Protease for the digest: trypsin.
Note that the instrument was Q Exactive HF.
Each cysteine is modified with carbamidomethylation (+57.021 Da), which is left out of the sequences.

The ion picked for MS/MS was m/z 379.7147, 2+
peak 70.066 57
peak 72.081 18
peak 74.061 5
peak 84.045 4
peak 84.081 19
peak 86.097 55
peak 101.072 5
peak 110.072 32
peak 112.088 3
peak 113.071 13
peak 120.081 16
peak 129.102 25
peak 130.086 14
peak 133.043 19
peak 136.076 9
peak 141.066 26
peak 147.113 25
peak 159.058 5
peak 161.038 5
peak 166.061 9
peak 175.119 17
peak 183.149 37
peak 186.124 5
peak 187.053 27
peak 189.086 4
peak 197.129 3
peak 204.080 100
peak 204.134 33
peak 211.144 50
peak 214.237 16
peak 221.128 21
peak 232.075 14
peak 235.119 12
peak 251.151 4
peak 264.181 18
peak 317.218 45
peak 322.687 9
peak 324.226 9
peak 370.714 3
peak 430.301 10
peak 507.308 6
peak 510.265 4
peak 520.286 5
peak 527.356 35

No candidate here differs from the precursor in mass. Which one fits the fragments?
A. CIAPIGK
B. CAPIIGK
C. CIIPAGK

Selected: B, CAPIIGK. Counting the matched b and y ions gives 3 for A, 7 for B and 2 for C.

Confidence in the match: firm
Marked peaks: [(70.066, "immonium P"), (84.081, "immonium K-NH3"), (86.097, "immonium L/I"), (129.102, "y1-H2O"), (130.086, "y1-NH3"), (133.043, "a1"), (147.113, "y1"), (183.149, "internal PI-CO"), (186.124, "y2-H2O"), (204.080, "a2"), (204.134, "y2"), (211.144, "internal PI"), (232.075, "b2"), (264.181, "y5²⁺"), (317.218, "y3"), (324.226, "internal PII"), (370.714, "precursor-H2O²⁺"), (430.301, "y4"), (527.356, "y5")]